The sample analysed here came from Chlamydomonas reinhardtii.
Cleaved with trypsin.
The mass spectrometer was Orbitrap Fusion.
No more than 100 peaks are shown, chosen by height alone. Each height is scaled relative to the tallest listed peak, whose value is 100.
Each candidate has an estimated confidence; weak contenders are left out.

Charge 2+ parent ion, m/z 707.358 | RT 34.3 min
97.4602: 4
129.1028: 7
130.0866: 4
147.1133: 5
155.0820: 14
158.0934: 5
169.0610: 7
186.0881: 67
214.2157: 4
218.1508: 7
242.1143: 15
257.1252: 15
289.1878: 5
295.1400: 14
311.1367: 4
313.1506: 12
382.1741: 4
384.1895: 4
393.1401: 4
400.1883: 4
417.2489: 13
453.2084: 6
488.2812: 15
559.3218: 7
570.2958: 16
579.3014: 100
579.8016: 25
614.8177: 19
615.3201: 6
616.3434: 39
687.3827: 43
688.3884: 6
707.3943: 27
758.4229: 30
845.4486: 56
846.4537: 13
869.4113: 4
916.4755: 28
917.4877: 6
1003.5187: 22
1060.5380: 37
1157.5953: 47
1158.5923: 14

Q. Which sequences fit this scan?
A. ANAPGSASAAGAAGAAAK
Conf.: 99%
Could also be: none found

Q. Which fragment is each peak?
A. 579.3014 is y15^2, 186.0881 is b2, 845.4486 is y11, 1157.5953 is y15, 687.3827 is y9, 616.3434 is y8, 1060.5380 is y14, 758.4229 is y10, 579.8016 is y15^2 iso1, 1003.5187 is y13, 614.8177 is y16^2, 570.2958 is y15-H2O^2, 242.1143 is int(PGS), 488.2812 is y6, 257.1252 is b3, 1158.5923 is y15 iso1, 155.0820 is int(PG), 417.2489 is y5, 846.4537 is y11 iso1, 313.1506 is int(APGS), 169.0610 is b2-NH3, 129.1028 is y1-H2O, 218.1508 is y2, 559.3218 is y7, 615.3201 is y16^2 iso1, 688.3884 is y9 iso1, 147.1133 is y1, 158.0934 is a2, 289.1878 is y3, 130.0866 is y1-NH3

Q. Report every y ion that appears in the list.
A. y1, y2, y3, y5, y6, y7, y8, y9, y10, y11, y13, y14, y15 and y16.

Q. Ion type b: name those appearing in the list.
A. b2 and b3.